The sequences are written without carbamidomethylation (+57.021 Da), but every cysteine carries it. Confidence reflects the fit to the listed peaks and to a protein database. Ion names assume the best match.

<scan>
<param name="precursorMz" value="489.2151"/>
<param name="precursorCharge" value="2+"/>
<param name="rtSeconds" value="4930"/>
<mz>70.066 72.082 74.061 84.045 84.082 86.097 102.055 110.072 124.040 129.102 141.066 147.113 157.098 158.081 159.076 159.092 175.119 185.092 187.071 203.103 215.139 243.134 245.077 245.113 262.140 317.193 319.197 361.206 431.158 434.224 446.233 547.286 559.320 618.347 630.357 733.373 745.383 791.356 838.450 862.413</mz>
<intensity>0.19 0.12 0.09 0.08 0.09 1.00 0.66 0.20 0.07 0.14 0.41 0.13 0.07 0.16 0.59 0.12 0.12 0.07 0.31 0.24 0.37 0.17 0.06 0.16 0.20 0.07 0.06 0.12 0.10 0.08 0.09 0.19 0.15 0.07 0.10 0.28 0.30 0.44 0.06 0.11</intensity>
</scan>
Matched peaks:
- 147.11: y1
- 262.14: y2
- 361.21: y3
- 547.29: y4
- 791.36: y6
- 187.07: b2
- 129.10: y1-18
- 245.11: y2-17
- 159.08: a2
- 431.16: int DEW
- 72.08: Imm-V
- 84.05: Imm-E-18
- 84.08: Imm-K-17
- 102.06: Imm-E
- 159.09: Imm-W
What it could be:
- GEDEWVDK, almost certain
Modifications: none; Precursor error: +1.9 ppm; Intensity explained: 43%; Backbone bonds with an ion: 5 of 7; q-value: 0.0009; Neutral mass: 976.416 Da

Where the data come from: The peptides come from proteins digested with trypsin. The measurements used Q Exactive as the mass spectrometer and HCD for fragmentation.